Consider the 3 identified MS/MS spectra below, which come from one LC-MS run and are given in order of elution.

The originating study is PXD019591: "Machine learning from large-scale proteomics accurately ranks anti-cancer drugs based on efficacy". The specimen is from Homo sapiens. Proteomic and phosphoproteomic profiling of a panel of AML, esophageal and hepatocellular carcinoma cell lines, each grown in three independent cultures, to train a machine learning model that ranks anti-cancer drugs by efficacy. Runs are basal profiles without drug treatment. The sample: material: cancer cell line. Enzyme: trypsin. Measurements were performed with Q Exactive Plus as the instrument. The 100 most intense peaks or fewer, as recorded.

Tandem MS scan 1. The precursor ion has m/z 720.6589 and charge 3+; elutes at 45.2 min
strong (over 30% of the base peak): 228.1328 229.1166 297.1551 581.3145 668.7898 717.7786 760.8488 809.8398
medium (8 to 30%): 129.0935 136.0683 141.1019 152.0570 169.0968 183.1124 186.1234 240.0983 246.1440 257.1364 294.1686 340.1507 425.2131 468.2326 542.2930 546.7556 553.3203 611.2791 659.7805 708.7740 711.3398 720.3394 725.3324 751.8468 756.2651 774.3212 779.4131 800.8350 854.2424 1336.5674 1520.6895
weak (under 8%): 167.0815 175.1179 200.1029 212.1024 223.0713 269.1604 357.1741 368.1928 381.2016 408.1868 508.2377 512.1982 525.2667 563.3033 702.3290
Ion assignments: 141.1019: internal AP-CO | 169.0968: internal AP | 200.1029: internal AQ | 228.1328: y2-H2O+ | 229.1166: y2-NH3+ | 246.1440: y2+ | 294.1686: b2+ | 297.1551: internal PAQ | 357.1741: y3-NH3+ | 368.1928: internal APAQ | 381.2016: b3+ | 425.2131: internal HSSL | 468.2326: b4+ | 525.2667: y5-NH3+ | 542.2930: y5+ | 546.7556: b10-H3PO4++ | 553.3203: a5+ | 563.3033: b5-H2O+ | 581.3145: b5+ | 611.2791: b11-H3PO4++ | 668.7898: b12-H3PO4++ | 708.7740: b12-H2O++ | 717.7786: b12++ | 725.3324: b13-H3PO4++ | 760.8488: b14-H3PO4++ | 774.3212: b13++ | 779.4131: b7+ | 800.8350: b14-H2O++ | 809.8398: b14++ | 1336.5674: b12-H3PO4+ | 1520.6895: b14-H3PO4+
Top hit: RHSSLPTES[Phospho]DEDIAPAQQV (good)
Mods: phosphorylation on S9 | Error: +0.8 ppm | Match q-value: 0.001 | Protein: AP-3 complex subunit delta-1 (AP3D1, O14617) | Observed mass: 2158.955 Da | Order not shown by the fragments: R1-H2, P6-T7, E8-D12, P15-Q17, Q18-V19

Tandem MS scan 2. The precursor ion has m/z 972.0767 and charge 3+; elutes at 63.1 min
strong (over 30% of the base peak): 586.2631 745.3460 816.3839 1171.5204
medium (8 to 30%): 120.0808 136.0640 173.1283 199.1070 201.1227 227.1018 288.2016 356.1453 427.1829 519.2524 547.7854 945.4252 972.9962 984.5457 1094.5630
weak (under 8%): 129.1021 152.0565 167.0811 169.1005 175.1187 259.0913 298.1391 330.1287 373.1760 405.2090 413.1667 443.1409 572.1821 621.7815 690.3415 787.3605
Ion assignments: 120.0808: imm F | 129.1021: y1-H2O+ | 173.1283: a2+ | 199.1070: internal PE-CO | 201.1227: b2+ | 227.1018: internal PE | 259.0913: internal EE | 298.1391: internal EAP | 330.1287: internal EEA | 356.1453: internal PEE | 373.1760: y7++ | 405.2090: y4+ | 427.1829: internal EEAP | 519.2524: y5+ | 586.2631: y11++ | 621.7815: y12++ | 690.3415: b6+ | 745.3460: y7+ | 787.3605: b7-H2O+ | 816.3839: y8+ | 945.4252: y9+ | 1171.5204: y11+
Top hit: SIFDNLDVVS[Phospho]EDEEAPEEAPENGSNK (good)
Mods: phosphorylation on S10 | Error: +0.2 ppm | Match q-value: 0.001 | Protein: Peregrin (BRPF1, P55201) | Observed mass: 2913.208 Da | Order not shown by the fragments: S1-I2, F3-L6, D7-E14, P16-E17, P20-E21, G23-K26

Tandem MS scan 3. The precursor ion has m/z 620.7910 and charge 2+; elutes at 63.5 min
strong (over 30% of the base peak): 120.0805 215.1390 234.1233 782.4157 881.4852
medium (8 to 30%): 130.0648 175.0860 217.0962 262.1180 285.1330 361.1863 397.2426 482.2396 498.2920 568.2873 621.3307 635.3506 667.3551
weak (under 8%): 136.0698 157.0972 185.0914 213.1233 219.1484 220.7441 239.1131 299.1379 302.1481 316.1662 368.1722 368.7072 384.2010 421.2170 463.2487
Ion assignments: 120.0805: imm F | 215.1390: y2+ | 234.1233: a2+ | 239.1131: internal HT | 262.1180: b2+ | 285.1330: internal FH | 361.1863: b3+ | 384.2010: internal VFH | 397.2426: y4-H3PO4+ | 421.2170: b7-H2O++ | 498.2920: y5-H3PO4+ | 635.3506: y6-H3PO4+ | 782.4157: y7-H3PO4+ | 881.4852: y8-H3PO4+
Top hit: NFVFHTLS[Phospho]PV (firm)
Mods: phosphorylation on S8 | Error: -1.2 ppm | Protein: Claspin (CLSPN, Q9HAW4) | Observed mass: 1239.567 Da | Order not shown by the fragments: N1-F2, F4-S8, P9-V10